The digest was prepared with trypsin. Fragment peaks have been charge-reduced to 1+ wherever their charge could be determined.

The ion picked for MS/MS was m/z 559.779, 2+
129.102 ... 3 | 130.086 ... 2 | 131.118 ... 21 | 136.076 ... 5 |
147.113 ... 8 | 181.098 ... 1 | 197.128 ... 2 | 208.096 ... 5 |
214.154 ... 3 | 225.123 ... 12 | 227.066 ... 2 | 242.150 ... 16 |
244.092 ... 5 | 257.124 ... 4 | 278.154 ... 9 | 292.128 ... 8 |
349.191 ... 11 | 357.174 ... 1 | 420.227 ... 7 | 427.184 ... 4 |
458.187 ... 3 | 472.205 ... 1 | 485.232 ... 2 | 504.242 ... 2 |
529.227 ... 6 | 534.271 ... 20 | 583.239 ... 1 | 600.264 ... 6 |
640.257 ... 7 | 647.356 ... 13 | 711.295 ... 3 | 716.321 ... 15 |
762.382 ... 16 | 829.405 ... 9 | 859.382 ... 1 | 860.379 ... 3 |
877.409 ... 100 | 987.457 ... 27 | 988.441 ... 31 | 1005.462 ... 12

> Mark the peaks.
147.11 [y1+ +K] | 278.15 [y2+ +M] | 349.19 [y3+ +A] | 420.23 [y4+ +A] | 534.27 [y5+ +N] | 647.36 [y6+ +I] | 762.38 [y7+ +D] | 877.41 [y8+ +D] | 1005.46 [y9+ +Q] | 242.15 [b2+ +LQ] | 357.17 [b3+ +D] | 472.21 [b4+ +D] | 129.10 [y1-H2O+] | 130.09 [y1-NH3+] | 860.38 [y8-NH3+] | 987.46 [y9-H2O+] | 988.44 [y9-NH3+] | 225.12 [b2-NH3+] | 214.15 [a2+] | 244.09 [int(QD)] | 257.12 [int(NAA)] | 458.19 [int(DDIN)]

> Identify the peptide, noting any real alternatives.
LQDDINAAMK (high)

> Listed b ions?
b2, b3 and b4.

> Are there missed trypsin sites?
No, none.

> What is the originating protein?
Zyxin (LOC118281940, A0A2H1WZ52, Spodoptera frugiperda), residues 22 to 31 (shared; other genes: 1).